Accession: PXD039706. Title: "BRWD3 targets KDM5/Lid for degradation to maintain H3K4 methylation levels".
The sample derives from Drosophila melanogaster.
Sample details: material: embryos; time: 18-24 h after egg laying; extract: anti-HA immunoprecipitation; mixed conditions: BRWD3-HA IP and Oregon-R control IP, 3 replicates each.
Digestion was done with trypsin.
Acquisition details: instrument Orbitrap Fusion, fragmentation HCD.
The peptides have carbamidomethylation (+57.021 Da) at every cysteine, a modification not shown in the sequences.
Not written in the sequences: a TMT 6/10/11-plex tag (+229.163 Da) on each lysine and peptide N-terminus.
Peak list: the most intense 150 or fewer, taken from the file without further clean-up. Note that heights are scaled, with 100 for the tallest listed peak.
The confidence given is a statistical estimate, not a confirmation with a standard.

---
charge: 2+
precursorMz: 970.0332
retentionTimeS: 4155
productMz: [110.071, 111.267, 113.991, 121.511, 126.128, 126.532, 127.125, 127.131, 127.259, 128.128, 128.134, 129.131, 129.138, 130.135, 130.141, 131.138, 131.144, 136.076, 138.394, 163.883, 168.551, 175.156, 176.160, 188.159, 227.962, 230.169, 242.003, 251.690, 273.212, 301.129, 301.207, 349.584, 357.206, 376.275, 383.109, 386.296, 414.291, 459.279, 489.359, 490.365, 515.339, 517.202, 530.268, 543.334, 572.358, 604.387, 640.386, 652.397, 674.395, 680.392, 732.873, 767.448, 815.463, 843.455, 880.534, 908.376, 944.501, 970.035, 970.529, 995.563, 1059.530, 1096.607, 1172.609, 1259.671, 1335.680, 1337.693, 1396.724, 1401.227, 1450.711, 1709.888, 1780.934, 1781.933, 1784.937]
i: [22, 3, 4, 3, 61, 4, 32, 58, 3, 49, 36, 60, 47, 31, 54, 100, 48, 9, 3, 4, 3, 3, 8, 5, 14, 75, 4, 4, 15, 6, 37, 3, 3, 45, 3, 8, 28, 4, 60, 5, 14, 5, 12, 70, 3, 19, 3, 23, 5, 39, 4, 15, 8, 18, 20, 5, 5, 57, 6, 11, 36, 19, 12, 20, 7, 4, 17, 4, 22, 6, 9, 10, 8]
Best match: ALEHYTDLYDIK
How sure: 99%
Elemental formula: C84[13C]8H141N17[15N]2O26; Calculated mass: 1938.0504 Da; Intensity explained: 91%; Bond coverage: 11 of 11; Protein: Clathrin heavy chain (Chc, P29742); Residues: 627-638; Observed mass: 1938.052 Da
Assignments: reporter (131.138), intact tag (230.169), b3 (543.334), reporter (126.128), y2 (489.359), reporter (129.131), reporter (127.131), parent++ (970.035), reporter (130.141), reporter (128.128), reporter (131.144), reporter (129.138), y1 (376.275), b4 (680.392), b1 (301.207), b7 (1059.530), reporter (128.134), reporter (127.125), reporter (130.135), b2 (414.291), a4 (652.397), b10 (1450.711), immonium H (110.071), y5 (880.534), y8 (1259.671), y3 (604.387), y7 (1096.607), b5 (843.455), y9 (1396.724), y4 (767.448), a1 (273.212), a3 (515.339), b8 (1172.609), b7++ (530.268), y6 (995.563), immonium Y (136.076), a2 (386.296), a5 (815.463), b9 (1335.680), parent++ isotope (970.529), internal-HY (301.129), y2 isotope (490.365), b6 (944.501), internal-HYTD (517.202)